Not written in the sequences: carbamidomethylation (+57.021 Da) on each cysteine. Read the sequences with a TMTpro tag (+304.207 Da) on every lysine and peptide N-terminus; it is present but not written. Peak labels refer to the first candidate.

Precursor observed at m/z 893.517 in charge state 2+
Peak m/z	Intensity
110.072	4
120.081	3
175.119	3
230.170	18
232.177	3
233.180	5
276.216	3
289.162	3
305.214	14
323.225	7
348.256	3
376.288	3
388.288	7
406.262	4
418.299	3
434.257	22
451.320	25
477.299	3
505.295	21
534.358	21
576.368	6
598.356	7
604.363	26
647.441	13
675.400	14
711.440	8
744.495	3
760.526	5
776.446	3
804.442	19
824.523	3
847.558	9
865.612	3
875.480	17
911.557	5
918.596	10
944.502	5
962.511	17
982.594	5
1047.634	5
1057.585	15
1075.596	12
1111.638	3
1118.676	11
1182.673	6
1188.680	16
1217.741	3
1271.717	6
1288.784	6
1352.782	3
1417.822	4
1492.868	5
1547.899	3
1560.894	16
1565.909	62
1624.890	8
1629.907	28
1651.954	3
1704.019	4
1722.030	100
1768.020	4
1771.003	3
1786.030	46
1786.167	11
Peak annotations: 451.320 y1 | 598.356 y2 | 711.440 y3 | 824.523 y4 | 911.557 y5 | 982.594 y6 | 1111.638 y7 | 1182.673 y8 | 1352.782 y10 | 434.257 b1 | 505.295 b2 | 604.363 b3 | 675.400 b4 | 804.442 b5 | 875.480 b6 | 962.511 b7 | 1075.596 b8 | 1188.680 b9 | 534.358 y2-CH4SO | 647.441 y3-CH4SO | 760.526 y4-CH4SO | 847.558 y5-CH4SO | 918.596 y6-CH4SO | 1047.634 y7-CH4SO | 1118.676 y8-CH4SO | 1217.741 y9-CH4SO | 1288.784 y10-CH4SO | 944.502 b7-H2O | 1057.585 b8-H2O | 1271.717 b10-CH4SO | 406.262 a1 | 477.299 a2 | 576.368 a3 | 776.446 a5 | 1786.030 precursor | 305.214 intact tag
Candidate: EAVAEASLLM[+15.9949]K
Probability correct: 99%
Chemical formula: C66[13C]14H138N14[15N]4O24S | Theoretical neutral mass: 1785.0203 Da | Backbone bonds with an ion: 10 of 10 | Protein match: Microtubule-associated protein (MAP4, A0A9F5IVT9) | Protein's organism: Python bivittatus

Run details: The sample derives from Python bivittatus. Recorded for this sample: material: heart ventricle tissue; mixed: pooled feeding timepoints (TMT multiplex). For digestion, trypsin was used. The mass spectrometer was Q Exactive HF-X. Fragments with a clear isotope pattern were recalculated as singly charged ions.